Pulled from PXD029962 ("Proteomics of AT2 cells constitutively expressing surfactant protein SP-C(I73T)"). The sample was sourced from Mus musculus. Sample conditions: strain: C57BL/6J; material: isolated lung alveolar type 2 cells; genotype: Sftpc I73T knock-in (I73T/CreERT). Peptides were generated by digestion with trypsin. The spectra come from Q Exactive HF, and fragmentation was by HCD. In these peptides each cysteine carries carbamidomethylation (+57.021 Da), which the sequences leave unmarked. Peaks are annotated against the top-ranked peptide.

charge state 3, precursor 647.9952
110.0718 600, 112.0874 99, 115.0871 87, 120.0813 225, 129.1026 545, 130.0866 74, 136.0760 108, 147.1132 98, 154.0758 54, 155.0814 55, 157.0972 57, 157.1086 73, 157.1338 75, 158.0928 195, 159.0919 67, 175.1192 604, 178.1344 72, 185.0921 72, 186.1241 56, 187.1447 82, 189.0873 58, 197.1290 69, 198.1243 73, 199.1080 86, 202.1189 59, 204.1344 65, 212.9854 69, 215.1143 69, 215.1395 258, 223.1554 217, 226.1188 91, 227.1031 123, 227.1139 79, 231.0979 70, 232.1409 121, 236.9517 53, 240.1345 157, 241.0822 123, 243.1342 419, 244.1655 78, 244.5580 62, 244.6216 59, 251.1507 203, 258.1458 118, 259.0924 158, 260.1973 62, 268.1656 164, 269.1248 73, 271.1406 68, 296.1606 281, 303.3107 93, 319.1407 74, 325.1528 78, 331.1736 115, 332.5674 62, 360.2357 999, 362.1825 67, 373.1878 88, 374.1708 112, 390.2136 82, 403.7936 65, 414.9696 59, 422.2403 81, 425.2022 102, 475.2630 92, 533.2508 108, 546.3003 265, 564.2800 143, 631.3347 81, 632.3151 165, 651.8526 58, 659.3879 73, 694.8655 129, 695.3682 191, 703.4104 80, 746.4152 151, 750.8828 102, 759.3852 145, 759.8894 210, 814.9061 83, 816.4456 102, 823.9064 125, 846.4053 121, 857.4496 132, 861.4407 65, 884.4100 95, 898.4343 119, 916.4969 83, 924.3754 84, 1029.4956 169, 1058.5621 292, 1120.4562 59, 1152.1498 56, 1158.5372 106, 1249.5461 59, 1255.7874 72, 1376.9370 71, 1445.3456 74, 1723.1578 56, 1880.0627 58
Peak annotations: y3 360.2357, y1 175.1192, y10 1058.5621, b3 296.1606, y5 546.3003, y14++ isotope 759.8894, y1-NH3 158.0928, y13++ isotope 695.3682, a3 268.1656, y7 746.4152, y14++ 759.3852, y8-NH3 857.4496, y13++ 694.8655, y15++ 823.9064, y2 232.1409, int(SSR) 331.1736, b4 425.2022, immonium R-NH3 112.0874, b8 884.4100, y4 475.2630, y15-H2O++ 814.9061, y1-H2O 157.1086, y6 659.3879, y2-NH3 215.1143, a2 155.0814
Proposed peptides:
- (-17.03)-QALEESSRPSQSLADKGR (0.99)
PTMs: cyclisation to pyroglutamate on the N-terminus
Elemental formula: C79H132N26O31
Calculated monoisotopic mass: 1940.9552 Da
Precursor mass error: +4.4 ppm
Explained intensity: 37%
Protein match: Ciliary rootlet coiled-coil protein 2 (Crocc2, F6XLV1)
Measured neutral mass: 1940.964 Da
Order taken from the database: Q1-L3, S6-R8, P9-Q11